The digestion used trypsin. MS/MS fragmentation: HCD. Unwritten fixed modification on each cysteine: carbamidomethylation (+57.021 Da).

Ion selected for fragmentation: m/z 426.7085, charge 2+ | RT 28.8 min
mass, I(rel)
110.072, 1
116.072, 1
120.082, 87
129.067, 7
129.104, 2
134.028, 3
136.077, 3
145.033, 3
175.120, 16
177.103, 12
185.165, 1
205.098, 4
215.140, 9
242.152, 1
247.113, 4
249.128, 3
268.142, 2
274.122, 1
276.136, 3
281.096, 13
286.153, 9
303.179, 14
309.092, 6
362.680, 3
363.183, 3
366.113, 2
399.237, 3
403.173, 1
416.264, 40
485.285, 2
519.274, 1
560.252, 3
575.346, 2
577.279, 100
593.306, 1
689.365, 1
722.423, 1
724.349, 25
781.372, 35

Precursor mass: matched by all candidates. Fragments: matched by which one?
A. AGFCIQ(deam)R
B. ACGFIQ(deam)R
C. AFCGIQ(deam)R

Result: A, AGFCIQ(deam)R. A count of matched b and y ions gives 7 for A, 2 for B and 2 for C.

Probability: 95%
Identified fragments: 120.082 Imm-F, 129.067 b2, 175.120 y1, 177.103 internal GF-CO, 205.098 internal GF, 274.122 internal CI, 276.136 b3, 286.153 y2-H2O, 362.680 y5++, 399.237 y3-H2O, 560.252 y4-NH3, 577.279 y4, 724.349 y5, 781.372 y6